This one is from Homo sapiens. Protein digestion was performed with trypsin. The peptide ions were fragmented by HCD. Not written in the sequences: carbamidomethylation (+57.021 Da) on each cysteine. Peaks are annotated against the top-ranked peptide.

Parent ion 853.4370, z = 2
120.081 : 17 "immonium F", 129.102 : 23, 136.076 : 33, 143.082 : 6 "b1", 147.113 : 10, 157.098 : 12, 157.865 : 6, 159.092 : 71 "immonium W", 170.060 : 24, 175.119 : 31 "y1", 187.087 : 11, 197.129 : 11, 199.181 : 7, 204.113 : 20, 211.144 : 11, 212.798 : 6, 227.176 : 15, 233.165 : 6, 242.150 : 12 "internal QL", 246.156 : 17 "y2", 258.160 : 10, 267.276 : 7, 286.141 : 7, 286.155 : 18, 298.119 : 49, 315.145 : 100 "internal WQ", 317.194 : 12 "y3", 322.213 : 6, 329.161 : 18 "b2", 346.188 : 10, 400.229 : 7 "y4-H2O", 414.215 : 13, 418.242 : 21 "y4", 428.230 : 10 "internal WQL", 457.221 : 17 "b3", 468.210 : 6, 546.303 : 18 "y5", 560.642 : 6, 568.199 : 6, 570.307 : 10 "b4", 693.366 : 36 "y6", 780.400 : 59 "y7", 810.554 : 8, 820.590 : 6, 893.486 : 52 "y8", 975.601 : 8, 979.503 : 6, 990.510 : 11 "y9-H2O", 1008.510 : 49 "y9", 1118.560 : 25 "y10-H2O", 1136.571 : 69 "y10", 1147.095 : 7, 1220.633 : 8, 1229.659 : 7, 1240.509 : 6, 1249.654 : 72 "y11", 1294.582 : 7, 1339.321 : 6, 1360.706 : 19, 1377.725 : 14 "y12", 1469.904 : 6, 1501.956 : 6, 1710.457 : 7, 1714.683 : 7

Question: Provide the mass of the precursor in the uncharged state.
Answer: That works out to 1704.859 Da: (m/z − 1.00728) × 2.

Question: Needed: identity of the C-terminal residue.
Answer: Arginine (R).

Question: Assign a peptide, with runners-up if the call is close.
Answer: (carb)-VWQLQDLSFQTAAR
Probability: 99%

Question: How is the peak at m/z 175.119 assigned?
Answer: Identity of m/z 175.119: y1 - the last residue (R), charge 1+.

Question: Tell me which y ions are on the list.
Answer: y1, y2, y3, y4, y5, y6, y7, y8, y9, y10, y11 and y12.

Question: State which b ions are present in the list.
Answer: b1, b2, b3 and b4.